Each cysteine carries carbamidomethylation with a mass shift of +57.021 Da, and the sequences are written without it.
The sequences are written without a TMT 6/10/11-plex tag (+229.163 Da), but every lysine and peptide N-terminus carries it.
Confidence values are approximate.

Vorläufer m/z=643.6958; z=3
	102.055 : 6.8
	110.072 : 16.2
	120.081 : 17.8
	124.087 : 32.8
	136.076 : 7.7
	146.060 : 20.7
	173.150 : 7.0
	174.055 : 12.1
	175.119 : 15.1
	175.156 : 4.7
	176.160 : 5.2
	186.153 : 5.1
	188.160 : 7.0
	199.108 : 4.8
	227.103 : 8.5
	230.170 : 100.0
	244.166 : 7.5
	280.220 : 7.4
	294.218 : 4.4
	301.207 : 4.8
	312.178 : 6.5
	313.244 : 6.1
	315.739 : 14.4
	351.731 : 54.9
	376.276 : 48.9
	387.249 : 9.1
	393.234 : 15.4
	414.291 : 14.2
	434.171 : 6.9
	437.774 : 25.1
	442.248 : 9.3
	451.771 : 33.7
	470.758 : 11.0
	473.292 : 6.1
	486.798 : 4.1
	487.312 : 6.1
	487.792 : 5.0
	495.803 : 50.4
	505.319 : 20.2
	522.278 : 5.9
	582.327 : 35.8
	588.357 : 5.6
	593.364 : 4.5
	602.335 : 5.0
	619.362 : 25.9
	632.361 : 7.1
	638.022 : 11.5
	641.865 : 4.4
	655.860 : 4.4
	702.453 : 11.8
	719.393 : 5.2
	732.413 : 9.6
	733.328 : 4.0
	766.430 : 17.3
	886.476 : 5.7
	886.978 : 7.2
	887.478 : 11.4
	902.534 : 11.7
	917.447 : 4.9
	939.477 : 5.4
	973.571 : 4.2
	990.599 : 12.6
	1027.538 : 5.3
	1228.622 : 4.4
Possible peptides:
1. KDAEAW[Trp->Kynurenin]FNEK, probability 0.90
Chemical formula: C79[13C]12H140N17[15N]3O25 | Monoisotopic mass: 1928.0612 Da | Error: +2.3 ppm | Explained intensity: 50% | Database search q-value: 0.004 | Protein: Keratin, type I cytoskeletal 10 (KRT10, P13645) | Organism: Homo sapiens | Precursor neutral mass: 1928.066 Da | Stretches of unproven order: none
Assignments:
- E immonium, 102.06
- F immonium, 120.08
- intact tag, 230.17
- b(1)++, 294.22
- b(2)++, 351.73
- y(1)+, 376.28
- b(3)++, 387.25
- b(4)++, 451.77
- y(2)-H2O+, 487.31
- y(2)+, 505.32
- b(6)++, 582.33
- y(3)-NH3+, 602.34
- y(3)+, 619.36
- parent-NH3+++, 638.02
- b(7)++, 655.86
- b(2)+, 702.45
- y(4)+, 766.43
- b(4)+, 902.53
- y(5)-NH3+, 939.48
- b(5)+, 973.57
- y(6)+, 1027.54

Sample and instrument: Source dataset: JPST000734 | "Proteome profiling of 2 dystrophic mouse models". The material is from Mus musculus. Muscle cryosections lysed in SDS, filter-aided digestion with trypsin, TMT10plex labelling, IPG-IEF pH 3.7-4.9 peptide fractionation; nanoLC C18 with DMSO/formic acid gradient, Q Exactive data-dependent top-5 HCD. Sample details: strain: C57BL/6 background; material: tibialis anterior muscle; health: mixed: healthy and Duchenne muscular dystrophy models; multiplexed genotypes: wild type, mdx, mdx52 (3 mice each); fraction: IEF fraction 66. Peptides were produced with trypsin as the protease. Fragmentation by HCD; spectra measured on Q Exactive.